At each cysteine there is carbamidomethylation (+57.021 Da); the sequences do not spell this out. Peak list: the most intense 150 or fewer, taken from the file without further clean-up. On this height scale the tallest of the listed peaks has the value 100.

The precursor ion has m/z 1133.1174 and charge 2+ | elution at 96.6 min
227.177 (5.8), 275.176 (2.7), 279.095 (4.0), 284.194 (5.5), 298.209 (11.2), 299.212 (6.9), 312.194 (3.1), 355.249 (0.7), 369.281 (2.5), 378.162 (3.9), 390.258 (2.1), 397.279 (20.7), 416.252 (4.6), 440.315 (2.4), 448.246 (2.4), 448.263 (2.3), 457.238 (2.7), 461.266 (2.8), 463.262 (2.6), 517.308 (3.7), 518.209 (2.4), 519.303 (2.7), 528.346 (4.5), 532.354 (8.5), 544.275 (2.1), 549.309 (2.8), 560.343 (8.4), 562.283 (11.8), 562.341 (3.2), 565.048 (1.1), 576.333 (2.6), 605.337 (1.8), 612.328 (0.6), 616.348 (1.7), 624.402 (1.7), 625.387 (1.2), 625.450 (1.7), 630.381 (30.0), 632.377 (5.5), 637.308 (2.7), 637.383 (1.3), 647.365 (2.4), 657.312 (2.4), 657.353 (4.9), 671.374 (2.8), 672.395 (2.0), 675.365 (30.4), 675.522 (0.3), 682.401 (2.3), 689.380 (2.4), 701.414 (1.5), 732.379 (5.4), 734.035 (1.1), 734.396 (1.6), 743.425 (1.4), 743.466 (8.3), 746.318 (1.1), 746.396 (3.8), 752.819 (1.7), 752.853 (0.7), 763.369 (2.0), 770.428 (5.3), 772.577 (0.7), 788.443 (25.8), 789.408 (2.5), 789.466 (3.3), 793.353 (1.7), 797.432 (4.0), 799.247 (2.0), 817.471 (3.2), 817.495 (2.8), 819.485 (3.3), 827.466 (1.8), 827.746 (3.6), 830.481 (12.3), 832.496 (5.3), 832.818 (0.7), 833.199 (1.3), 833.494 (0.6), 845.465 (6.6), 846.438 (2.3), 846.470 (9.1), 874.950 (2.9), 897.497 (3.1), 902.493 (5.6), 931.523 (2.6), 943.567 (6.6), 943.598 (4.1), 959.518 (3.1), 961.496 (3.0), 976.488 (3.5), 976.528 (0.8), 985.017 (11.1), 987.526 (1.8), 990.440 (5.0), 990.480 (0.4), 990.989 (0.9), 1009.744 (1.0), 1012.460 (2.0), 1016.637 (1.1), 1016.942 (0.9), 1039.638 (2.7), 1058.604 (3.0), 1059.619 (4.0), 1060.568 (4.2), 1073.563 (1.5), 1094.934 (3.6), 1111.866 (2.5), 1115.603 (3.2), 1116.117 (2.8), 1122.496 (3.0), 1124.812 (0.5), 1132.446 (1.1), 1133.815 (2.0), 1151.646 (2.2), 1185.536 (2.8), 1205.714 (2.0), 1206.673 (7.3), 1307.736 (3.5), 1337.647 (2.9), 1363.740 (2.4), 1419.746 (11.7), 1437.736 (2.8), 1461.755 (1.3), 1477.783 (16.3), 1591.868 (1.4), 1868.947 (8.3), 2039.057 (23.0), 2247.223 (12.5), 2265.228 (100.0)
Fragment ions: {"275.176": "y2", "517.308": "y4", "630.381": "y5", "743.466": "y6", "830.481": "y7", "943.598": "y8", "1058.604": "y9", "1363.740": "y12", "1477.783": "y14", "1868.947": "y17", "2039.057": "y19", "227.177": "b2", "298.209": "b3", "397.279": "b4", "560.343": "b5", "675.365": "b6", "788.443": "b7", "845.465": "b8", "902.493": "b9", "959.518": "b10", "1060.568": "b11", "657.353": "b6-H2O", "770.428": "b7-H2O", "827.466": "b8-H2O", "931.523": "a10", "2265.228": "prec", "284.194": "int(IAV)", "378.162": "int(VYD)"}
Ranked matches:
#1 IIAVYDLGGGTFDISILEIQK | 99%
Modifications: none
Elemental formula: C105H169N23O32
Theoretical neutral mass: 2264.2304 Da
Share of listed intensity explained: 54%
Bonds covered: 17 of 20
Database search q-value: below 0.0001
Protein: Stress-70 protein, mitochondrial (HSPA9, Q3ZCH0)
Protein positions: 239-259
Organism: Bos taurus
Measured neutral mass: 2264.220 Da
Residues whose order the peaks leave open: E18-I19, Q20-K21

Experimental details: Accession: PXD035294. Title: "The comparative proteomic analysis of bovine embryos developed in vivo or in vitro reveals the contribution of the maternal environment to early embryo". The sample comes from Bos taurus. Sample details: material: pool of 4 embryos; time: 4-6 cell stage. Digested with trypsin. Spectra were acquired on timsTOF.